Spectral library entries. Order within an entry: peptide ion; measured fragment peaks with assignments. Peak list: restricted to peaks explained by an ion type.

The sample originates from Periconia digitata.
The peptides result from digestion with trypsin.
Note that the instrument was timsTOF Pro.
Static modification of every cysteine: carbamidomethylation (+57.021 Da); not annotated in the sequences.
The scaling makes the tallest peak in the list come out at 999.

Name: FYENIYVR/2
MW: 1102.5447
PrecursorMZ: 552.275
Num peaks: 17
274.189 19 y2
283.142 53 a2
311.139 19 b2
376.220 16 IYV internal
420.219 19 y3-NH3
437.247 127 y3
520.233 21 YENI internal
543.754 34 p-NH3++
550.329 100 y4
554.214 16 b4
647.342 17 y5-NH3
649.289 13 b5-H2O
664.370 416 y5
775.402 118 y6-H2O
776.388 38 y6-NH3
793.414 999 y6
956.474 319 y7
Conf.: near certain

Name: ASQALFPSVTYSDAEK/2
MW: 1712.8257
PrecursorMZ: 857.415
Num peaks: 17
358.165 102 b4
445.240 29 LFPS internal
454.223 71 b5-NH3
471.256 389 b5
600.307 79 b6-H2O
618.321 174 b6
712.318 74 y6
912.431 35 y8
999.447 35 y9
1002.520 48 b10
1078.507 44 y10-H2O
1096.511 999 y10
1243.580 360 y11
1356.659 95 y12
1427.728 33 y13
1438.688 25 b14
1555.766 219 y14
Conf.: near certain